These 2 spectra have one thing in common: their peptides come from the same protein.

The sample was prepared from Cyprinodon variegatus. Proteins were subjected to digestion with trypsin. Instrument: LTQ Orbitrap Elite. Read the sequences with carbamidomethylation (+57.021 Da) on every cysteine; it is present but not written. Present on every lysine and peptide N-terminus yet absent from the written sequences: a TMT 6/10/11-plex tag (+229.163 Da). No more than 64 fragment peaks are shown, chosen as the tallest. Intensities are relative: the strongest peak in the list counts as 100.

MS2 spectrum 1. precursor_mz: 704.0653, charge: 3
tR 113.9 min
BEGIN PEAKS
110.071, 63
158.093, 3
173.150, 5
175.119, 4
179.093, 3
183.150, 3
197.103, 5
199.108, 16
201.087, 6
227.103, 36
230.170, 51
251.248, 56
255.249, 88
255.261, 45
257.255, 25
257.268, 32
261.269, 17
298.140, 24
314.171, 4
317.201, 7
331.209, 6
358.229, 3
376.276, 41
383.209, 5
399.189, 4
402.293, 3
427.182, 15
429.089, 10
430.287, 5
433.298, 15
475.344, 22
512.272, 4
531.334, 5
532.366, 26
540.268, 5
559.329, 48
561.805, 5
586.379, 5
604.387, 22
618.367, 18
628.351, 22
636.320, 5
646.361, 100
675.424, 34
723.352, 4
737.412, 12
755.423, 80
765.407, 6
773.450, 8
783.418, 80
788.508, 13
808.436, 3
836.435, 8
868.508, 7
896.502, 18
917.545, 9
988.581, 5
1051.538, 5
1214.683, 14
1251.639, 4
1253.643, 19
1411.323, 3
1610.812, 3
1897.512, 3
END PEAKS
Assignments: b4 646.361 | a5 755.423 | b5 783.418 | H immonium 110.071 | intact tag 230.170 | b3 559.329 | y1 376.276 | int PE 227.103 | y4 675.424 | int PEA 298.140 | y2 475.344 | y3 604.387 | b4-H2O 628.351 | b6 896.502 | a4 618.367 | int PE-CO 199.108 | int PEAE 427.182 | y9 1214.683 | y5 788.508 | y6 917.545 | a6 868.508 | b1 317.201 | int EA 201.087 | b5-H2O 765.407 | b8++ 561.805 | b5-H2O++ 383.209 | a3 531.334 | y7 988.581 | b2 430.287 | y3-H2O 586.379 | int PEAEL 540.268 | int AEL 314.171 | a2 402.293
Peptide call: SLESHLPEAELAEVK (near certain, 99%)

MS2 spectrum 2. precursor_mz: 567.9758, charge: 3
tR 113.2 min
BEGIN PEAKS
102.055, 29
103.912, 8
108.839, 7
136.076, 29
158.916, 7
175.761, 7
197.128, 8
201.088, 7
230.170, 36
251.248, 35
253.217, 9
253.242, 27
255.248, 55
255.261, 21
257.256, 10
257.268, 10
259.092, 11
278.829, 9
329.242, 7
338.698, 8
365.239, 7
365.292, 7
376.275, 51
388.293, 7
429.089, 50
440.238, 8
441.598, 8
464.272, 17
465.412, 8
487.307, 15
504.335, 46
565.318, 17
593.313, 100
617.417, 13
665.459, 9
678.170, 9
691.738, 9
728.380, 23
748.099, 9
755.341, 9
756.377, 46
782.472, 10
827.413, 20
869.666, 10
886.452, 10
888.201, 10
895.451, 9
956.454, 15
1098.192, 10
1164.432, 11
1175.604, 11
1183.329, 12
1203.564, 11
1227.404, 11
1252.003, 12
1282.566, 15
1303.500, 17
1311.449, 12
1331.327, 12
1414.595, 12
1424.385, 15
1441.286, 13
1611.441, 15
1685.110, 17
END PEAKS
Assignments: b3 593.313 | y1 376.275 | y2 504.335 | b4 756.377 | intact tag 230.170 | Y immonium 136.076 | E immonium 102.055 | a4 728.380 | b5 827.413 | b2 464.272 | a3 565.318 | b6 956.454 | y2-NH3 487.307 | y3 617.417 | a1 365.239
Peptide call: YAEYAEELQK (near certain, 99%)

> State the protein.
Beta-ureidopropionase (A0A3Q2FY25).

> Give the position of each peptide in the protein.
SLESHLPEAELAEVK (12-26), YAEYAEELQK (361-370).

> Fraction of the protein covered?
25/383 residues (7%).